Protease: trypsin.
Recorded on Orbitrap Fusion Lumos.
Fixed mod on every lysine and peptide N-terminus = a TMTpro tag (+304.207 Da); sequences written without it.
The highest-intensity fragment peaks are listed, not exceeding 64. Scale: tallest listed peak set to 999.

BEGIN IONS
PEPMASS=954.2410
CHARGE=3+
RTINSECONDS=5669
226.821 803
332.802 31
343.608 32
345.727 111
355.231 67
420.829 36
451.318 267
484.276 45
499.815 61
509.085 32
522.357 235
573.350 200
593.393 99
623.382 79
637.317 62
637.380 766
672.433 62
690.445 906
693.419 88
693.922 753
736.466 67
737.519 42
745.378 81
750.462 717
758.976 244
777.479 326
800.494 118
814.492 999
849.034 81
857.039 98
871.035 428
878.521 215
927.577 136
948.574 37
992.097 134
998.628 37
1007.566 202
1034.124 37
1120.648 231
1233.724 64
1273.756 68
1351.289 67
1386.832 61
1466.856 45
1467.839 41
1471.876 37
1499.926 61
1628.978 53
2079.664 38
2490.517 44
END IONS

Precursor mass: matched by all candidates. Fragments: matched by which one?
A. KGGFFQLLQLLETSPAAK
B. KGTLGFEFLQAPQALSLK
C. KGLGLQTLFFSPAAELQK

A = KGGFFQLLQLLETSPAAK. Matches (b and y ions) = 24 for A, 2 for B and 2 for C.

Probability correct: 99%
Identified fragments:
345.727  y4²⁺
355.231  int QLL
451.318  y1
484.276  int QLLE
499.815  b4²⁺
522.357  y2
573.350  b5²⁺
593.393  y3
637.380  b6²⁺
672.433  y4-H2O
690.445  y4
693.922  b7²⁺
737.519  b1
750.462  b8²⁺
777.479  y5
814.492  b9²⁺
871.035  b10²⁺
878.521  y6
927.577  b11²⁺
948.574  p-NH3³⁺
992.097  b12²⁺
998.628  b4
1007.566  y7
1120.648  y8
1233.724  y9
1273.756  b6
1386.832  b7
1499.926  b8